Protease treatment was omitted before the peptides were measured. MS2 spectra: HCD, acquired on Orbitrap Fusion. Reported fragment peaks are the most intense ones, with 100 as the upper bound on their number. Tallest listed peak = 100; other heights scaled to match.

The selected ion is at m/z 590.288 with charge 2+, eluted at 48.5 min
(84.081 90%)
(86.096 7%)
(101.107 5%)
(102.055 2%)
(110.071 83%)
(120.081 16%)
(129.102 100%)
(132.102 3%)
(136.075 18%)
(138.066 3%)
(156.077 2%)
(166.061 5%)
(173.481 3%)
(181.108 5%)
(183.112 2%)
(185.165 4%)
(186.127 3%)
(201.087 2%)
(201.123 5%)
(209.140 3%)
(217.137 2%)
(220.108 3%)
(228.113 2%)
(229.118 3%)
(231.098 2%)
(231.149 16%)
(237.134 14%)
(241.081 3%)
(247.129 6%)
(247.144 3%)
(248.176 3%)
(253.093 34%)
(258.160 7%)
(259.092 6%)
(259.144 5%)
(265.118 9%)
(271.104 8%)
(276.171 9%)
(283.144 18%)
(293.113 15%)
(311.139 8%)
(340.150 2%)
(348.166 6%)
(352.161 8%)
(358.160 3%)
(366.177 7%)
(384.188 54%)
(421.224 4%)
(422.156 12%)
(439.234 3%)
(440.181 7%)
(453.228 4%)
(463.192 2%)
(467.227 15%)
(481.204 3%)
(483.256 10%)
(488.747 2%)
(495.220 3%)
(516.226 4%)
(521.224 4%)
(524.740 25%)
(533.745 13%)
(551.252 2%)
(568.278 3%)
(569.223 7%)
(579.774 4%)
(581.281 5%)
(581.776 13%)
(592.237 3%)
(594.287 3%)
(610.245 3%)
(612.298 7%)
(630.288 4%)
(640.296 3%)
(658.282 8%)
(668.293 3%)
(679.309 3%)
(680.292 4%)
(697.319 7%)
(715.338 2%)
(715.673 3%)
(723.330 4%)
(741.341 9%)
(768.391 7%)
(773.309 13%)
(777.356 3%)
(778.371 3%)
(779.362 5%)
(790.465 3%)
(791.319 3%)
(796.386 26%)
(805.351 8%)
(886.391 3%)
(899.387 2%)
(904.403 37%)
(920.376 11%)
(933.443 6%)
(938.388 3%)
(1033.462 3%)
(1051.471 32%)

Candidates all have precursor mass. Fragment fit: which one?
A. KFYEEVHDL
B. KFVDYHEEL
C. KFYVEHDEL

Option A.

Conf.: very strong
Fragment assignments:
ion	m/z
y1	132.10
y2	247.13
y3	384.19
y4	483.26
y5	612.30
y6	741.34
y7	904.40
y8	1051.47
b2	276.17
b3	439.23
b4	568.28
b5	697.32
b6	796.39
b7	933.44
b7²⁺	467.23
b8²⁺	524.74
y2-H2O	229.12
y3-H2O	366.18
y5-H2O	594.29
y6-H2O	723.33
y7-H2O	886.39
y8-H2O	1033.46
b2-H2O	258.16
b2-NH3	259.14
b3-H2O	421.22
b4-NH3	551.25
b5-H2O	679.31
b5-NH3	680.29
b6-H2O	778.37
b6-NH3	779.36
b8-NH3²⁺	516.23
a1	101.11
a2	248.18
a6	768.39
p-H2O²⁺	581.28
p-NH3²⁺	581.78
internal VH-CO	209.14
internal EE-CO	231.10
internal VH	237.13
internal EE-H2O	241.08
internal HD	253.09
internal EE	259.09
internal YE-CO	265.12
internal FY-CO	283.14
internal YE	293.11
internal FY	311.14
internal EEV-H2O	340.15
internal VHD	352.16
internal EEV	358.16
internal YEE	422.16
internal FYE	440.18
internal EVHD	481.20
internal EEVH	495.22
internal YEEV	521.22
internal FYEE	569.22
imm(K-NH3)	84.08
imm(L/I)	86.10
imm(E)	102.06
imm(H)	110.07
imm(F)	120.08
imm(Y)	136.08